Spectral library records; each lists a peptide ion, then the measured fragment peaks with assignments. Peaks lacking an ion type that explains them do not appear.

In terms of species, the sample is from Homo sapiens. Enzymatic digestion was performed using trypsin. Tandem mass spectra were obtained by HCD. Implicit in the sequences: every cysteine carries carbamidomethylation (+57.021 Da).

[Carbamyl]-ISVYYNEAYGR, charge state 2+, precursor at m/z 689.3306
102.055 10 imm(E)
129.102 100 a1
136.076 48 imm(Y)
157.097 34 b1
158.093 10 y1-NH3
175.119 52 y1
226.118 34 b2-H2O
232.141 9 y2
244.092 12 int NE
244.129 18 b2
325.187 28 b3-H2O
378.178 15 y3-NH3
466.240 22 y4
595.286 9 y5
709.326 36 y6
872.388 37 y7
1035.448 44 y8
1221.552 17 y10
Reliability: 99%

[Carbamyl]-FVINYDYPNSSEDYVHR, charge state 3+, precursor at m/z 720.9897
102.055 13 imm(E)
120.081 57 imm(F)
136.075 59 imm(Y)
163.086 49 a1
175.118 18 y1
191.081 100 b1
228.134 8 int IN
250.117 14 int NY-CO
278.113 19 int NY
290.149 55 b2
312.176 7 y2
393.139 23 int NYD
403.232 7 b3
602.271 45 y10++
683.801 20 y11++
822.846 14 y13++
879.866 14 y14++
936.407 7 y15++
1203.534 61 y10
Reliability: 99%

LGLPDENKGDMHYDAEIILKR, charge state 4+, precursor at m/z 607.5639
110.072 19 imm(H)
136.076 21 imm(Y)
143.118 22 a2
171.113 23 b2
175.119 29 y1
185.092 10 int PD-CO
200.140 13 y3-NH3++
213.087 15 int PD
416.299 19 y3
529.383 23 y4
536.767 24 y18++++
537.018 29 y18++++ M+1
629.352 12 y10++
642.467 14 y5
683.003 10 y17+++
694.872 16 y11++
715.354 100 y18+++
771.509 10 y6
780.896 16 y13++
842.546 14 y7
957.574 24 y8
1024.003 10 y17++
1072.528 11 y18++
1120.639 20 y9
Reliability: 99%

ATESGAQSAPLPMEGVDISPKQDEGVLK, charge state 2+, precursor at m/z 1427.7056
416.284 21 y4
499.211 18 b6-H2O
517.222 16 b6
545.326 47 y5
627.265 14 b7-H2O
645.279 23 b7
660.348 13 y6
714.300 23 b8-H2O
732.307 25 b8
785.337 59 b9-H2O
788.405 13 y7
803.347 50 b9
995.474 22 b11-H2O
1013.551 70 y9
1026.536 23 y19++
1100.589 53 y10
1213.673 46 y11
1328.693 23 y12
1329.701 27 y12 M+1
1418.686 16 parent-H2O++
1419.204 22 parent-NH3++
1484.789 29 y14
1841.916 76 y17
1842.920 100 y17 M+1
Reliability: 99%

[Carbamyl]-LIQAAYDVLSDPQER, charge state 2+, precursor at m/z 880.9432
101.072 8 imm(Q)
129.103 13 a1
136.076 12 imm(Y)
157.097 15 b1
175.119 13 y1
200.103 12 int QA
242.150 19 int IQ
270.182 20 b2
271.140 7 int QAA
313.187 10 int IQA
384.225 6 int IQAA
398.240 25 b3
469.278 48 b4
512.246 5 y4-NH3
529.274 100 y4
540.315 29 b5
644.301 16 y5
703.379 5 b6
731.333 26 y6
737.361 5 y13-H2O++
844.417 27 y7
943.485 13 y8
1058.513 23 y9
1221.577 28 y10
1292.614 19 y11
1363.650 16 y12
Reliability: 99%